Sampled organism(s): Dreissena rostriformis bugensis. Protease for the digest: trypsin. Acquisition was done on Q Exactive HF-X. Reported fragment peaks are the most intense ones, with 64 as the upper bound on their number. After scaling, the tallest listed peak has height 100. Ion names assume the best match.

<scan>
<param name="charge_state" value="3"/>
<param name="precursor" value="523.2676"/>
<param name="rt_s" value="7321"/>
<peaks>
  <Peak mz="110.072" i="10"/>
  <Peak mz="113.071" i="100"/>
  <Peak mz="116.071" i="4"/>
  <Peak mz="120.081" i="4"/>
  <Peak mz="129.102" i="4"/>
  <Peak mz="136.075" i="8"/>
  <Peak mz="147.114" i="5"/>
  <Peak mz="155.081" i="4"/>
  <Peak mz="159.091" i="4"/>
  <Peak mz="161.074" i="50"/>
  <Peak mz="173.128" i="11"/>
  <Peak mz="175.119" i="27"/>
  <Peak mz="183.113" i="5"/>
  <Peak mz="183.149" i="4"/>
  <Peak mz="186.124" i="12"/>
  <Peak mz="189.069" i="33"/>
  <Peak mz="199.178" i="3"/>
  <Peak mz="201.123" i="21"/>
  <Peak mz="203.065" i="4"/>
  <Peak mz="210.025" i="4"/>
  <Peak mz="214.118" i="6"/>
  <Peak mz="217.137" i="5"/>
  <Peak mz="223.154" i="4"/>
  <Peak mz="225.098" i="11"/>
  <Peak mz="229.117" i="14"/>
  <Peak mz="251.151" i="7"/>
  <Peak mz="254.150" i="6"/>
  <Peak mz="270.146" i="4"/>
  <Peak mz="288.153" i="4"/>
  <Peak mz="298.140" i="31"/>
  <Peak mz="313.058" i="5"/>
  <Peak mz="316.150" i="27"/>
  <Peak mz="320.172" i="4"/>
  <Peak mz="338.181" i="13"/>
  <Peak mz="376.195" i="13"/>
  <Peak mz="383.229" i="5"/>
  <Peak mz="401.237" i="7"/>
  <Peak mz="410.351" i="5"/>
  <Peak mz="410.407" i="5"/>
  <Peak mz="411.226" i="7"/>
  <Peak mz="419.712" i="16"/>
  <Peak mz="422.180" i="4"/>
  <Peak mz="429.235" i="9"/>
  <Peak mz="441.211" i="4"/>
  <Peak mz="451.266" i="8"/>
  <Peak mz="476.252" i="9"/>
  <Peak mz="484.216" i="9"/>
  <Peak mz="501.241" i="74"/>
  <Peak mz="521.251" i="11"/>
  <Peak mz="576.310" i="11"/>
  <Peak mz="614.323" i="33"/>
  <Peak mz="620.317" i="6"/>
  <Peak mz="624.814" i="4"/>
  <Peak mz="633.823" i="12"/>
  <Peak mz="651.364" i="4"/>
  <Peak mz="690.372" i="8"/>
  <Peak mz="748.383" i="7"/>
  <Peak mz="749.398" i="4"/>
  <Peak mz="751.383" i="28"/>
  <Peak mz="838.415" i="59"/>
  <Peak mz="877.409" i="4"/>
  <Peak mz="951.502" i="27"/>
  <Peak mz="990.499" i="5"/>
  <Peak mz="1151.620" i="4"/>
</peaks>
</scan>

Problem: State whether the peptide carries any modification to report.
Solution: No modification to report.

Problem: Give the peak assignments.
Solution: 175.119 = y1, 501.241 = y4, 614.323 = y5, 751.383 = y6, 376.195 = y6++, 838.415 = y7, 419.712 = y7++, 951.502 = y8, 476.252 = y8++, 1151.620 = y10, 576.310 = y10++, 633.823 = y11++, 690.372 = y12++, 189.069 = b2, 484.216 = y4-NH3, 624.814 = y11-H2O++, 161.074 = a2, 173.128 = int. SI-CO, 183.113 = int. SI-H2O, 201.123 = int. SI, 203.065 = int. DS, 223.154 = int. HL-CO, 225.098 = int. SH, 229.117 = int. LD, 251.151 = int. HL, 298.140 = int. LDS-H2O, 316.150 = int. LDS, 320.172 = int. ISH-H2O, 338.181 = int. ISH, 401.237 = int. SIIS, 429.235 = int. LDSI, 451.266 = int. IISH, 110.072 = immonium H

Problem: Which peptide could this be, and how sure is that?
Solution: GMLDSIISHLPNDR, firm, 99%

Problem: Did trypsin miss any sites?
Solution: No missed sites.

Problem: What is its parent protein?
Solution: RNA helicase (DPMN_150876, A0A9D4J6E5, Dreissena polymorpha), residues 213 to 226.

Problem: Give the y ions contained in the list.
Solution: y1, y4, y5, y6, y7, y8, y10, y11 and y12.

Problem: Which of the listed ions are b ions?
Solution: b2.